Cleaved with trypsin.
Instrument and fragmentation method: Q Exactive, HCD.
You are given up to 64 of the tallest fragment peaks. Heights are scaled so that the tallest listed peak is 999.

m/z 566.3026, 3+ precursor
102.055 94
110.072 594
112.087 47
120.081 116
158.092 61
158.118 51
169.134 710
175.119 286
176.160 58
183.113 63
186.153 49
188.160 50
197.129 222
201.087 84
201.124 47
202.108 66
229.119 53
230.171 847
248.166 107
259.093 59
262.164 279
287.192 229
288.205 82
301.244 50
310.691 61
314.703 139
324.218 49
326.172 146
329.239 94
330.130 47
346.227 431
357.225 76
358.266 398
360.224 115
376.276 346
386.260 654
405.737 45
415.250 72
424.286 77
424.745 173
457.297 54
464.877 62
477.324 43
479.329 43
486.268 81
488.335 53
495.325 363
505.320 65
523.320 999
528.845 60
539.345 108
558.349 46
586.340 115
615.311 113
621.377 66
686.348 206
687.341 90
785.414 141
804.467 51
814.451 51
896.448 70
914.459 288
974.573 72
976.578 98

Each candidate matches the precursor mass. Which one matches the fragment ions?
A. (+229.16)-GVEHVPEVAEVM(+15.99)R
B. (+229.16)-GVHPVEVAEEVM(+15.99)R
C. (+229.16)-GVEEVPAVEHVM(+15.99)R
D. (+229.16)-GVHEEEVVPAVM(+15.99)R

Answer: B ((+229.16)-GVHPVEVAEEVM(+15.99)R).

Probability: 0.99
Assignments:
imm. E 102.055
imm. H 110.072
imm. R-NH3 112.087
y1-NH3 158.092
y1 175.119
whole tag 230.171
b3(2+) 262.164
b1 287.192
b4(2+) 310.691
PVE internal 326.172
AEE internal 330.130
y3-CH4SO 357.225
a2 358.266
b5(2+) 360.224
b2 386.260
b6(2+) 424.745
y4-CH4SO 486.268
a3 495.325
b3 523.320
y5-CH4SO 615.311
y6-CH4SO 686.348
y7-CH4SO 785.414
y8-CH4SO 914.459